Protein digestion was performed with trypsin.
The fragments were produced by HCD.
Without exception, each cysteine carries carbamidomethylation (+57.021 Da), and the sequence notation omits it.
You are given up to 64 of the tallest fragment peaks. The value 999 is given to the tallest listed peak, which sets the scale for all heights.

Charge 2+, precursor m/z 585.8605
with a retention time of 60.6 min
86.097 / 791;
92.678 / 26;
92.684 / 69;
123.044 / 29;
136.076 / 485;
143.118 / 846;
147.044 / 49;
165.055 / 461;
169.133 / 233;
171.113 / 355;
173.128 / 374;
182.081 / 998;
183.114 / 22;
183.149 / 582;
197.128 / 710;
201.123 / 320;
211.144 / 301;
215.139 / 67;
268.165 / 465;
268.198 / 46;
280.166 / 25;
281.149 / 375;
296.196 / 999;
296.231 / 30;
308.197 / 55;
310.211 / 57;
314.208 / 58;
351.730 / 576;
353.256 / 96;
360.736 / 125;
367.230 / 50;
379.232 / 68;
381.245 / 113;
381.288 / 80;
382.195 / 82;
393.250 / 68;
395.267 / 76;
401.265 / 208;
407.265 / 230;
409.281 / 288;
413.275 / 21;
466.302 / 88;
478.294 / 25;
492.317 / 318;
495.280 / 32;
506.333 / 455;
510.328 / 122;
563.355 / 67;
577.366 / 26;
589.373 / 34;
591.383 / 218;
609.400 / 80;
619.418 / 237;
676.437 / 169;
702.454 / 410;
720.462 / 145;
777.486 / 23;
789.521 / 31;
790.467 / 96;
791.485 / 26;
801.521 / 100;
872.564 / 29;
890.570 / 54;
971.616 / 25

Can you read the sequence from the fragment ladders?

Precursor: m/z 585.8605; charge: 2+; neutral mass: 1169.706 Da.

y ladder from the C-terminus, baseline water + proton = 19.018:
y1 182.081: +163.063 = Y
y2 281.149: +99.068 = V
y3 382.195: +101.046 = T
y4 495.280: +113.085 = L/I
y 790.467: +295.187 = an unassigned stretch
Remainder from the last y ion to MH+: 380.25 = an unassigned stretch

Here is the b series, read from the N-terminus and starting from a proton (1.007):
b2 171.113: +170.106 = a gap that fits A + V, or G + L/I (order open)
b3 268.165: +97.052 = P
b4 381.245: +113.080 = L/I
b5 478.294: +97.049 = P
b6 577.366: +99.072 = V
b7 676.437: +99.071 = V
b8 789.521: +113.084 = L/I
b9 890.570: +101.049 = T
From the last b ion up to MH+ less water: 262.13 = a gap that fits V + Y (order open)

These singly charged ions give only part of the sequence: [170.106 Da]PLPVVLTVY. Mass does not tell L from I, so L stands for either.

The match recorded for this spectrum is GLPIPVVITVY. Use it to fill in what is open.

GL weighs 170.106, for the gap of 170.106.
Whole peptide: calculated 1169.706 Da, measured 1169.706.

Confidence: 0.99
Peaks accounted for: 182.081 is y1, 281.149 is y2, 382.195 is y3, 495.280 is y4, 790.467 is y7, 171.113 is b2, 268.165 is b3, 381.245 is b4, 478.294 is b5, 577.366 is b6, 676.437 is b7, 789.521 is b8, 890.570 is b9, 872.564 is b9-H2O, 971.616 is b10-H2O, 143.118 is a2, 353.256 is a4, 296.196 is int PVV, 308.197 is int PIP, 310.211 is int IPV, 314.208 is int VIT, 407.265 is int PIPV, 409.281 is int IPVV, 413.275 is int VVIT, 506.333 is int PIPVV, 510.328 is int PVVIT, 619.418 is int PIPVVI, 86.097 is imm. L/I, 136.076 is imm. Y